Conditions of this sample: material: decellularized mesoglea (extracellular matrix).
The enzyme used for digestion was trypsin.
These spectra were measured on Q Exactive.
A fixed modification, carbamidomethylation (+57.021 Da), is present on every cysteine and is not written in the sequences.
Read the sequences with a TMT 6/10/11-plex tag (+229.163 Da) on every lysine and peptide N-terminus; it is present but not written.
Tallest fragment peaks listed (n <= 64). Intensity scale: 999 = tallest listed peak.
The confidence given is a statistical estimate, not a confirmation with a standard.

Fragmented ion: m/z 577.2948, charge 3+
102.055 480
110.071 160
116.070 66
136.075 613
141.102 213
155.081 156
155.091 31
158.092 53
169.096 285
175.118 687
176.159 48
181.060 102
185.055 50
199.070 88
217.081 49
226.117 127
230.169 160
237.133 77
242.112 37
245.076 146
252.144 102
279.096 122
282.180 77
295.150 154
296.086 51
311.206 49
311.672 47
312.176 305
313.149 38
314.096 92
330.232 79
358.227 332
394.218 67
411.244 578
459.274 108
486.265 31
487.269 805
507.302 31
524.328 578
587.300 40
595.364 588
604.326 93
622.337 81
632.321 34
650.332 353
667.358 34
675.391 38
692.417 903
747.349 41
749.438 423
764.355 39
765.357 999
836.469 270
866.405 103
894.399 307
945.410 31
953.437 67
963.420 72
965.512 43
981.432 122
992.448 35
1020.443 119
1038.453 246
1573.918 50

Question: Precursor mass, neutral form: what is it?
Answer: 1728.863 Da, found by subtracting 1.00728 from the m/z and multiplying the difference by 3.

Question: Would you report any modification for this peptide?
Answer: No, none.

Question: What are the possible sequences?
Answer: QEYDESGPAIVHR (confidence 99%)

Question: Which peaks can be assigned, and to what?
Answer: 102.055: immonium E, 110.071: immonium H, 136.075: immonium Y, 141.102: internal PA-CO, 155.081: internal GP, 158.092: y1-NH3, 169.096: internal PA, 175.118: y1, 199.070: internal ES-H2O, 217.081: internal ES, 226.117: internal GPA, 230.169: tag ion, 237.133: internal VH, 242.112: internal SGP, 245.076: internal DE, 279.096: internal YD, 282.180: internal PAI, 295.150: y2-NH3, 312.176: y2, 313.149: internal SGPA, 330.232: a1, 358.227: b1, 394.218: y3-NH3, 411.244: y3, 459.274: a2, 487.269: b2, 507.302: y4-NH3, 524.328: y4, 595.364: y5, 622.337: a3, 632.321: b3-H2O, 650.332: b3, 675.391: y6-NH3, 692.417: y6, 747.349: b4-H2O, 749.438: y7, 765.357: b4, 836.469: y8, 866.405: a5, 894.399: b5, 953.437: a6, 963.420: b6-H2O, 965.512: y9, 981.432: b6, 1020.443: b7-H2O, 1038.453: b7

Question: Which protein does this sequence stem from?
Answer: Actin (NEMVEDRAFT_v1g210933, A7SEA7), residues 361 to 373.

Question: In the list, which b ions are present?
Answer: b1, b2, b3, b4, b5, b6 and b7.